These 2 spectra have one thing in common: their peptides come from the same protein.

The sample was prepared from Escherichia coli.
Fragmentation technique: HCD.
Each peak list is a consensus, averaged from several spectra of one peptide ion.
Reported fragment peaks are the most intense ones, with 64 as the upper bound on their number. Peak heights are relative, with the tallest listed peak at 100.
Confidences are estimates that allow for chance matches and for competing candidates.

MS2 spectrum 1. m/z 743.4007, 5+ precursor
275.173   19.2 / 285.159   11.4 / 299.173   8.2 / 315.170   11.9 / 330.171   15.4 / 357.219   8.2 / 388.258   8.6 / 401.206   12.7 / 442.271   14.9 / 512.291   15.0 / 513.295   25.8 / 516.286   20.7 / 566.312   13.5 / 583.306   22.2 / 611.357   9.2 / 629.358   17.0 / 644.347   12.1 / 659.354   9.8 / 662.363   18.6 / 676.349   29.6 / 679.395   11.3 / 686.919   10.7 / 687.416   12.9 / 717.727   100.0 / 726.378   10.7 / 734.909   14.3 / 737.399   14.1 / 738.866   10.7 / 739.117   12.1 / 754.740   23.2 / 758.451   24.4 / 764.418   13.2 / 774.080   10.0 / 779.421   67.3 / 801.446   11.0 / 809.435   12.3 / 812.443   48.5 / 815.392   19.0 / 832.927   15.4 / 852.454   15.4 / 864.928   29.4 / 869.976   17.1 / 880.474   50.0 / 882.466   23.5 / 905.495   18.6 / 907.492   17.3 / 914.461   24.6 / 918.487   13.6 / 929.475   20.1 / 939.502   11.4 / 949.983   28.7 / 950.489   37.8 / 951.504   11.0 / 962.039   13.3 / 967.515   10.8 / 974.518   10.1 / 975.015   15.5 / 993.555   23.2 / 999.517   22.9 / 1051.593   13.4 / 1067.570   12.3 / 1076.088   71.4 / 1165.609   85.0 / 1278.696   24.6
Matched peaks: 275.173 y3 | 388.258 y4 | 687.416 y7 | 758.451 y8 | 1051.593 y11 | 659.354 y13^2+ | 737.399 y15^2+ | 801.446 y16^2+ | 869.976 y17^2+ | 905.495 y18^2+ | 962.039 y19^2+ | 1076.088 y21^2+ | 717.727 y21^3+ | 779.421 y23^3+ | 812.443 y24^3+ | 907.492 y27^3+ | 315.170 b3 | 662.363 b6 | 809.435 b7 | 880.474 b8 | 993.555 b9 | 1165.609 b11 | 583.306 b11^2+ | 1278.696 b12 | 1067.570 y21-NH3^2+ | 285.159 int. VGQ | 566.312 int. PHIFA | 679.395 int. PHIFAI
Hits:
#1 TNVPHIFAIGDIVGQPMLAHKGVHEGHVAAEVIAGK: 99%

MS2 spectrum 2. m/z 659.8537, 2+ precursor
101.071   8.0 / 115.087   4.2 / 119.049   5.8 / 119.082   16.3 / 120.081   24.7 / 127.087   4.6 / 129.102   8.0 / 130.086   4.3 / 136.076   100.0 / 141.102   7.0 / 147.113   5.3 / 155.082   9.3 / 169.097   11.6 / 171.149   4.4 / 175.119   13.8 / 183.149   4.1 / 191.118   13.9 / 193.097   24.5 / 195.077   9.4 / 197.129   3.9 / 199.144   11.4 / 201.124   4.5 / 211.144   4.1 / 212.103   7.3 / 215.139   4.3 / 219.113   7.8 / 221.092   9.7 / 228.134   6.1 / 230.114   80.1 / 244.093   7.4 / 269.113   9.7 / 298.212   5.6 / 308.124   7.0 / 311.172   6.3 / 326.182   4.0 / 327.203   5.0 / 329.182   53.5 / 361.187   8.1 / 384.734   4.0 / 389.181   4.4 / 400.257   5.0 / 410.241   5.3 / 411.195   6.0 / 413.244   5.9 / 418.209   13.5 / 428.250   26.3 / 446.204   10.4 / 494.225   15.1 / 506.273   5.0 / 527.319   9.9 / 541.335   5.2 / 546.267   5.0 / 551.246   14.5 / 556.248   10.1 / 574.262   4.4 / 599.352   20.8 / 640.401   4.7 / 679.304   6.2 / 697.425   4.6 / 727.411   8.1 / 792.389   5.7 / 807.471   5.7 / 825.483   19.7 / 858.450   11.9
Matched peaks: 269.113 y2 | 494.225 y5 | 551.246 y6 | 679.304 y8 | 792.389 y9 | 230.114 b2 | 329.182 b3 | 428.250 b4 | 527.319 b5 | 640.401 b6 | 697.425 b7 | 825.483 b9 | 308.124 y3-H2O | 212.103 b2-H2O | 311.172 b3-H2O | 410.241 b4-H2O | 807.471 b9-H2O | 400.257 a4 | 127.087 int. GP-CO | 141.102 int. PA-CO | 155.082 int. GP | 169.097 int. PA | 171.149 int. VV-CO | 193.097 int. GY-CO | 199.144 int. VV | 221.092 int. GY | 228.134 int. QV | 298.212 int. VVV | 327.203 int. QVV | 389.181 int. PAGY | 101.071 imm. Q | 136.076 imm. Y
Hits:
#1 TQVVVLGAGPAGYS: 99%

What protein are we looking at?
Dihydrolipoyl dehydrogenase (lpdA, P0A9P0).

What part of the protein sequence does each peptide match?
TQVVVLGAGPAGYS (7-20), TNVPHIFAIGDIVGQPMLAHKGVHEGHVAAEVIAGK (303-338).

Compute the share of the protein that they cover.
Of 474 residues, they cover 50 (11%).